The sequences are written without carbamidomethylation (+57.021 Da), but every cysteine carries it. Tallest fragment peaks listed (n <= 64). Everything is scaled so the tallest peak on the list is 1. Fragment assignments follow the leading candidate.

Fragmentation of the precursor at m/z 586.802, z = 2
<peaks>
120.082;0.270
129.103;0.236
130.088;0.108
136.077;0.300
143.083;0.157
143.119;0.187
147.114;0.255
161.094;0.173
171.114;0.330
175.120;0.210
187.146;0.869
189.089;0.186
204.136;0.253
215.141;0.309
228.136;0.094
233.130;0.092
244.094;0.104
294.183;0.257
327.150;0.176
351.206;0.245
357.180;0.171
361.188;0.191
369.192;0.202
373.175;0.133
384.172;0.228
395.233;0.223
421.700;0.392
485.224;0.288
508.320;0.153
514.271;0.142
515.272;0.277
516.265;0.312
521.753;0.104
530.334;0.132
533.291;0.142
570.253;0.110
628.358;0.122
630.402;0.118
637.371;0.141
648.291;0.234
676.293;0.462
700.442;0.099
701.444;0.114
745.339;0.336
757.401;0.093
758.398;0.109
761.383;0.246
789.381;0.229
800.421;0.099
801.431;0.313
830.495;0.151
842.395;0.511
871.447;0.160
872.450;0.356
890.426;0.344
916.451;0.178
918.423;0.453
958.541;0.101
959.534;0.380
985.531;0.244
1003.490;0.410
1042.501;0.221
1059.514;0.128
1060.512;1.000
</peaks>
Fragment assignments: 171.114 is b2, 136.077 is imm(Y), 120.082 is imm(F), 294.183 is y2, 147.114 is y1, 129.103 is y1-H2O, 395.233 is y3, 1042.501 is y9-NH3, 143.119 is a2, 508.320 is y4, 637.371 is y5, 373.175 is b4, 1059.514 is y9, 130.088 is y1-NH3, 521.753 is y9-NH3(2+), 800.421 is y6
First choice: LGSDYELTFK
Estimated confidence: 99%
Modified residues: none | Chemical formula: C54H81N11O18 | Theoretical neutral mass: 1171.5761 Da | Explained intensity: 20% | Cleavages seen: 8 of 9 | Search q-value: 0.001 | Neutral mass: 1171.589 Da | Order not shown by the fragments: S3-D4

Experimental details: Digest: trypsin. Acquisition details: instrument Orbitrap Fusion Lumos, fragmentation HCD.